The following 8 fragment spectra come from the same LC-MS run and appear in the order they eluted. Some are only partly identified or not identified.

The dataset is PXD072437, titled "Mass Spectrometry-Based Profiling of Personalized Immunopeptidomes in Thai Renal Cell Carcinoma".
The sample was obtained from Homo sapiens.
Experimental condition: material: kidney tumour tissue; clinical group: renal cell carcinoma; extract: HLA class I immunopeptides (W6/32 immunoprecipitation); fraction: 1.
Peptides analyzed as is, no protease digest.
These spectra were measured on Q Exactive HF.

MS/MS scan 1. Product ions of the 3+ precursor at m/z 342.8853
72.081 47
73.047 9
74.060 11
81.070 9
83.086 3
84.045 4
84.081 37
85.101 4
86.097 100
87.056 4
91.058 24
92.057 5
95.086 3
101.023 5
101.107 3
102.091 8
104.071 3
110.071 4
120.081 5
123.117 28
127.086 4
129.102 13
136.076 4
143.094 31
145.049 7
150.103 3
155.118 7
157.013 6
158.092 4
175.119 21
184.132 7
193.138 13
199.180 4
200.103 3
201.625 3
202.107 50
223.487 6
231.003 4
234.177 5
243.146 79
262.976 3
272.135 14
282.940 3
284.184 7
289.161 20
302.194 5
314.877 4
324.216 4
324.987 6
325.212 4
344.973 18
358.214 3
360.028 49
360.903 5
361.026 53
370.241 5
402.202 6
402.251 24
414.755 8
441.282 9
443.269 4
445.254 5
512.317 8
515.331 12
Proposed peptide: KLQAALINR (high, 99%)
Mods: none | Chemical formula: C45H83N15O12 | Organism: Homo sapiens | Measured neutral mass: 1025.634 Da | Order not fixed by the main ion series: K1-Q3
Peak assignments:
| m/z | ion |
|---|---|
| 84.045 | immonium Q-NH3 |
| 84.081 | immonium K-NH3 |
| 86.097 | immonium L/I |
| 87.056 | immonium N |
| 101.107 | a1 |
| 158.092 | y1-NH3 |
| 175.119 | y1 |
| 201.625 | y3 2+ |
| 272.135 | y2-NH3 |
| 289.161 | y2 |
| 370.241 | b3 |
| 402.251 | y3 |
| 441.282 | b4 |
| 512.317 | b5 |
| 515.331 | y4 |

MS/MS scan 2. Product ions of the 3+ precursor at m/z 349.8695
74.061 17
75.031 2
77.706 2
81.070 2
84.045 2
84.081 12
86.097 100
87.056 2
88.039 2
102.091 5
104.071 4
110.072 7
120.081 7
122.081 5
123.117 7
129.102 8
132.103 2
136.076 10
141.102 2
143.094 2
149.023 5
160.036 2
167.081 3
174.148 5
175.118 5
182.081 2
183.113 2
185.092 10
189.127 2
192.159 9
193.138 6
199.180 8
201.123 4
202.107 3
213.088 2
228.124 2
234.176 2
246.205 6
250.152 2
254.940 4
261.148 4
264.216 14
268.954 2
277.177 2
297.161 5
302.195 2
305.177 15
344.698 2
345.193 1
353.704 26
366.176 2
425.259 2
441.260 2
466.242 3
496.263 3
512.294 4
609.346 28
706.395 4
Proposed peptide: ILDPPSHRL (high, 99%)
Mods: none | Chemical formula: C47H78N14O13 | Organism: Homo sapiens | Measured neutral mass: 1046.587 Da | Order not fixed by the main ion series: I1-D3, H7-R8
Peak assignments:
| m/z | ion |
|---|---|
| 86.097 | immonium L/I |
| 88.039 | immonium D |
| 110.072 | immonium H |
| 132.103 | y1 |
| 167.081 | int(PS-H2O) |
| 185.092 | int(PS) |
| 199.180 | a2 |
| 213.088 | int(DP) |
| 305.177 | y5 2+ |
| 344.698 | y6-H2O 2+ |
| 345.193 | y6-NH3 2+ |
| 353.704 | y6 2+ |
| 425.259 | y3 |
| 512.294 | y4 |
| 609.346 | y5 |
| 706.395 | y6 |

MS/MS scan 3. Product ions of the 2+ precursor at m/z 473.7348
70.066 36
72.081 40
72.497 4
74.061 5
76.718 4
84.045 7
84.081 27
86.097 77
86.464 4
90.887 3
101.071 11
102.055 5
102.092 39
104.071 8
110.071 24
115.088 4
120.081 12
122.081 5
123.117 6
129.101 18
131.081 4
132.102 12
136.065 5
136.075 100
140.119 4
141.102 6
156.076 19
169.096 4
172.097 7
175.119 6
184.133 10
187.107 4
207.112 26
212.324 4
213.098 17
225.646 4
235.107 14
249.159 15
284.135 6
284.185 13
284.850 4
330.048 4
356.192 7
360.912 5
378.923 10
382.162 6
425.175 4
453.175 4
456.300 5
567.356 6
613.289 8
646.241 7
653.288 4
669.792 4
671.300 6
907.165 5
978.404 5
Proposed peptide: YAVSELAGH (medium, 70%)
Measured neutral mass: 945.455 Da
Peak assignments:
| m/z | ion |
|---|---|
| 72.081 | immonium V |
| 84.045 | immonium E-H2O |
| 86.097 | immonium L/I |
| 102.055 | immonium E |
| 110.071 | immonium H |
| 136.075 | immonium Y |
| 156.076 | y1 |
| 169.096 | int(VS-H2O) |
| 187.107 | int(VS) |
| 207.112 | a2 |
| 213.098 | y2 |
| 235.107 | b2 |
| 284.135 | y3 |
| 613.289 | y6 |

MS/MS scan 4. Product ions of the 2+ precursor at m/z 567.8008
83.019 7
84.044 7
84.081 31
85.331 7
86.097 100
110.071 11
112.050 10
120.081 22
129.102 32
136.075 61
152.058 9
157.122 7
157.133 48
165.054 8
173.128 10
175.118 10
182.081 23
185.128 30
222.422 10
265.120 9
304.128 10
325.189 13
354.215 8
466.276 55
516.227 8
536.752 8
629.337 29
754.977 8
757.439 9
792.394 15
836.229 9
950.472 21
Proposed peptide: ALGTYYPPPR (high, 99%)
Mods: none | Chemical formula: C54H79N13O14 | Organism: Homo sapiens | Measured neutral mass: 1133.587 Da | Order not fixed by the main ion series: A1-L2, G3-T4
Peak assignments:
| m/z | ion |
|---|---|
| 86.097 | immonium L/I |
| 136.075 | immonium Y |
| 157.133 | a2 |
| 175.118 | y1 |
| 185.128 | b2 |
| 325.189 | b4-H2O |
| 466.276 | y4 |
| 629.337 | y5 |
| 792.394 | y6 |
| 950.472 | y8 |

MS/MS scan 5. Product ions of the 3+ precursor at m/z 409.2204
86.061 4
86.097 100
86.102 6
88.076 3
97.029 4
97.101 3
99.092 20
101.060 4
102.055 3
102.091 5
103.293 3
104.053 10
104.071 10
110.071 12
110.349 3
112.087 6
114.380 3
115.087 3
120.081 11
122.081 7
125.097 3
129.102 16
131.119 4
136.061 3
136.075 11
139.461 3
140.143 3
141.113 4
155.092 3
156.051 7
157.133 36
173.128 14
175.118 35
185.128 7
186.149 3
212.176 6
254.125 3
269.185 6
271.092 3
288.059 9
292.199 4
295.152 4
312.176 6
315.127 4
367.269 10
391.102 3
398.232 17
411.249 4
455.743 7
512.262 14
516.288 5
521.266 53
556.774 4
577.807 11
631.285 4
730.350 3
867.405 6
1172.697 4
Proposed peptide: ALMDRDLVHR (high, 99%)
Mods: none | Chemical formula: C51H88N18O15S | Organism: Homo sapiens | Measured neutral mass: 1224.639 Da | Order not fixed by the main ion series: R5-L7
Peak assignments:
| m/z | ion |
|---|---|
| 86.097 | immonium L/I |
| 104.053 | immonium M |
| 110.071 | immonium H |
| 112.087 | immonium R-NH3 |
| 157.133 | a2 |
| 175.118 | y1 |
| 185.128 | b2 |
| 295.152 | y2-NH3 |
| 312.176 | y2 |
| 398.232 | y6 2+ |
| 411.249 | y3 |
| 455.743 | y7 2+ |
| 512.262 | y8-H2O 2+ |
| 521.266 | y8 2+ |
| 577.807 | y9 2+ |

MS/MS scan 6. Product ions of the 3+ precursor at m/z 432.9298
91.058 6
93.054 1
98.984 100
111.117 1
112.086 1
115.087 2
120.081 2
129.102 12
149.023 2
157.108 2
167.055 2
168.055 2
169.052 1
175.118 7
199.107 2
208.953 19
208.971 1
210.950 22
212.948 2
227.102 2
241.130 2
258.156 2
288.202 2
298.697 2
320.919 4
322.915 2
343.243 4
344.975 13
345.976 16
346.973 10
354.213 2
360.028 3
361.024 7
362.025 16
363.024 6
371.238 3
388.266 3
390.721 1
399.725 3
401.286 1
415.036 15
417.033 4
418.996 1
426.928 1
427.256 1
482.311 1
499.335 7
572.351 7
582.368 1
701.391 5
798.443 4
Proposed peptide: RTLKPEGNILR (high, 99%)
Mods: none | Chemical formula: C56H101N19O16 | Organism: Homo sapiens | Measured neutral mass: 1295.768 Da | Order not fixed by the main ion series: R1-T2, G7-N8
Peak assignments:
| m/z | ion |
|---|---|
| 112.086 | immonium R-NH3 |
| 157.108 | y1-H2O |
| 175.118 | y1 |
| 241.130 | b2-NH3 |
| 258.156 | b2 |
| 288.202 | y2 |
| 298.697 | b5 2+ |
| 343.243 | a3 |
| 354.213 | b3-NH3 |
| 371.238 | b3 |
| 390.721 | y7-H2O 2+ |
| 399.725 | y7 2+ |
| 401.286 | y3 |
| 426.928 | prec-H2O 3+ |
| 427.256 | prec-NH3 3+ |
| 482.311 | b4-NH3 |
| 499.335 | b4 |
| 572.351 | y5 |
| 701.391 | y6 |
| 798.443 | y7 |

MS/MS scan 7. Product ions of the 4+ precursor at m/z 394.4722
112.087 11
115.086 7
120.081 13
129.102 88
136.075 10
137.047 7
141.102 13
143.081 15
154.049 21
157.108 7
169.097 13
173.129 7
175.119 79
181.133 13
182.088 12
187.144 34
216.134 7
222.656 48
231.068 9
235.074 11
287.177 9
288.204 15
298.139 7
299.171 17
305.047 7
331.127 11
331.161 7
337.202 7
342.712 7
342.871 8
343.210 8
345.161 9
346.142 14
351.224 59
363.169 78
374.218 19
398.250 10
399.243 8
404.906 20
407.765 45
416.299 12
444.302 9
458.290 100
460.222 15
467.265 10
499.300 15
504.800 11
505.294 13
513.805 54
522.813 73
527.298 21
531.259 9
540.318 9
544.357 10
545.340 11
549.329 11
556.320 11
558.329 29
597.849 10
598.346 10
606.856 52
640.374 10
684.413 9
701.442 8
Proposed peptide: KSM[Oxidation]PAETIKELRR (fairly high, 90%)
Mods: oxidation on M3 | Chemical formula: C66H119N21O21S | Measured neutral mass: 1573.860 Da | Order not fixed by the main ion series: K1-S2, L11-R12
Peak assignments:
| m/z | ion |
|---|---|
| 112.087 | immonium R-NH3 |
| 141.102 | int(PA-CO) |
| 157.108 | y1-H2O |
| 169.097 | int(PA) |
| 175.119 | y1 |
| 182.088 | b3 2+ |
| 216.134 | b2 |
| 222.656 | y3 2+ |
| 235.074 | int(SM[Oxidation]) |
| 287.177 | y4 2+ |
| 298.139 | int(PAE) |
| 299.171 | b3-CH4SO |
| 342.712 | y5-NH3 2+ |
| 345.161 | b3-H2O |
| 346.142 | b3-NH3 |
| 351.224 | y5 2+ |
| 363.169 | b3 |
| 404.906 | y10 3+ |
| 407.765 | y6 2+ |
| 444.302 | y3 |
| 458.290 | y7 2+ |
| 460.222 | b4 |
| 513.805 | y8-H2O 2+ |
| 522.813 | y8 2+ |
| 531.259 | b5 |
| 549.329 | y9-H2O 2+ |
| 556.320 | y4-NH3 |
| 558.329 | y9 2+ |
| 597.849 | y10-H2O 2+ |
| 598.346 | y10-NH3 2+ |
| 606.856 | y10 2+ |
| 684.413 | y5-NH3 |
| 701.442 | y5 |

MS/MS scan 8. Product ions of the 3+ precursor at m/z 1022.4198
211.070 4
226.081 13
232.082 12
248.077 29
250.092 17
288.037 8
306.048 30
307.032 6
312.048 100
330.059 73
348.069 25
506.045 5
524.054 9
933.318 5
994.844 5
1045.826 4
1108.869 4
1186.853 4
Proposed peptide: no confident match
Measured neutral mass: 3064.238 Da